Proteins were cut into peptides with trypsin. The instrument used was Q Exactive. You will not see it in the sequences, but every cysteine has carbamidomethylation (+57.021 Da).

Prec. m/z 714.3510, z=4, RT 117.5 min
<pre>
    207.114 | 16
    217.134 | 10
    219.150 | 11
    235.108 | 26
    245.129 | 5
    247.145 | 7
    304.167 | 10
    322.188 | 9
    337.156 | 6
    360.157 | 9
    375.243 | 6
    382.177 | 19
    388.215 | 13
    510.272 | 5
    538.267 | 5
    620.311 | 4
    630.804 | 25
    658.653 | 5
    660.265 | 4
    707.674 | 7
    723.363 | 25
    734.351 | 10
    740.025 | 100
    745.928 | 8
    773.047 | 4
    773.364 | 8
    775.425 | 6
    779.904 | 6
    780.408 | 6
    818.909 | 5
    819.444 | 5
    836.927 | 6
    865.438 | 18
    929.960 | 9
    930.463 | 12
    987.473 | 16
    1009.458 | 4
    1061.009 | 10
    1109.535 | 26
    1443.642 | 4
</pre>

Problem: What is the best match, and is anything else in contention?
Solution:
#1 YAFVGVPFDEGNIGKPGSEDAPREFR (prob. 0.99)

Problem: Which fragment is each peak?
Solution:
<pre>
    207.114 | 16 a2
    217.134 | 10 int(PF-CO)
    219.150 | 11 int(FV-CO)
    235.108 | 26 b2
    245.129 | 5 int(PF)
    247.145 | 7 int(FV)
    304.167 | 10 y4²⁺
    322.188 | 9 y2
    337.156 | 6 ?
    360.157 | 9 int(PFD)
    375.243 | 6 ?
    382.177 | 19 b3
    388.215 | 13 y6²⁺
    510.272 | 5 a5
    538.267 | 5 b5
    620.311 | 4 y17³⁺
    630.804 | 25 y11²⁺
    658.653 | 5 y18³⁺
    660.265 | 4 int(PFDEGN)
    707.674 | 7 y19³⁺
    723.363 | 25 y13²⁺
    734.351 | 10 ?
    740.025 | 100 y20³⁺
    745.928 | 8 ?
    773.047 | 4 y21³⁺
    773.364 | 8 ?
    775.425 | 6 y6
    779.904 | 6 y14²⁺
    780.408 | 6 y14²⁺ isotope
    818.909 | 5 ?
    819.444 | 5 ?
    836.927 | 6 y15²⁺
    865.438 | 18 y16²⁺
    929.960 | 9 y17²⁺
    930.463 | 12 y17²⁺ isotope
    987.473 | 16 y18²⁺
    1009.458 | 4 ?
    1061.009 | 10 y19²⁺
    1109.535 | 26 y20²⁺
    1443.642 | 4 ?
</pre>

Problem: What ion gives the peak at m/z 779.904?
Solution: m/z 779.904 is due to y14²⁺, that is, the last 14 residues (IGKPGSEDAPREFR), charge 2+.

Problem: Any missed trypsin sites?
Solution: Yes, 1; the enzyme did not cut after R23.

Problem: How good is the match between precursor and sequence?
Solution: The m/z calculates to 714.3503, so the error is +0.9 ppm.